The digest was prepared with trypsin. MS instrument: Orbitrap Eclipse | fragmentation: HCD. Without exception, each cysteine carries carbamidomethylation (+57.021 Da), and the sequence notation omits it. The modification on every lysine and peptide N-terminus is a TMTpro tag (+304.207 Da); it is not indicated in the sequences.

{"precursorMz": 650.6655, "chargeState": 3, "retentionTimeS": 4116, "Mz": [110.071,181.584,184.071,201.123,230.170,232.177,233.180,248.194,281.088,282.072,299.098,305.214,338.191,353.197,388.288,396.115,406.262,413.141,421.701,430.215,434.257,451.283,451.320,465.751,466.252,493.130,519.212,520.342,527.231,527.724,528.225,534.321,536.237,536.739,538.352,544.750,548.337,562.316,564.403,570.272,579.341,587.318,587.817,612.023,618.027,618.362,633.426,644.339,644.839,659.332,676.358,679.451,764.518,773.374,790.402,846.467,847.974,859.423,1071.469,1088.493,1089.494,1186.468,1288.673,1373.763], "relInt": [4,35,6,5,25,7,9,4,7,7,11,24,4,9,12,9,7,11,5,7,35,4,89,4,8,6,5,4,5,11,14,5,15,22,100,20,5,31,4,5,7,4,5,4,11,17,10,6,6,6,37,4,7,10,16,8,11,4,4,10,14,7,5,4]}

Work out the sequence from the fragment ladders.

With a charge of 3+, the precursor at m/z 650.6655 amounts to 1948.975 Da as a neutral molecule.

The y ladder begins at 19.018 (water plus a proton) and is read from the C-terminus:
y1 451.320: +432.302 = K(+304.21)
y2 538.352: +87.032 = S
y4 764.518: +226.166 = a mass that would fit L/I + L/I
Last y -> MH+ (whole peptide): 1185.46 = an open gap

b-ion series, N-terminus onward, starting at 1.007 (a proton):
b1 434.257: +433.250 = E with the terminal +304.21
b2 562.316: +128.059 = Q
b3 676.358: +114.042 = N
b4 790.402: +114.044 = N
b(n) 1186.468: +396.066 = an open gap

The steps fix EQNN[396.066 Da][226.166 Da]SK, where a mass stands for residues that they leave open.

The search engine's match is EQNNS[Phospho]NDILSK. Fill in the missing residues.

396.066 = S[Phospho]ND (calculated 396.068)
226.166 = IL (calculated 226.168)
Its calculated mass is 1948.975 Da, and the precursor gives 1948.975.

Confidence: 0.99
Peak assignments: 538.352: y2; 451.320: y1; 676.358: b3; 434.257: b1; 562.316: b2; 305.214: cleaved tag; 790.402: b4; 773.374: b4-NH3; 1088.493: b7-H3PO4; 633.426: y3-H2O; 406.262: a1; 764.518: y4; 1186.468: b7; 659.332: b3-NH3; 201.123: LS internal; 534.321: a2; 520.342: y2-H2O; 859.423: b5-H3PO4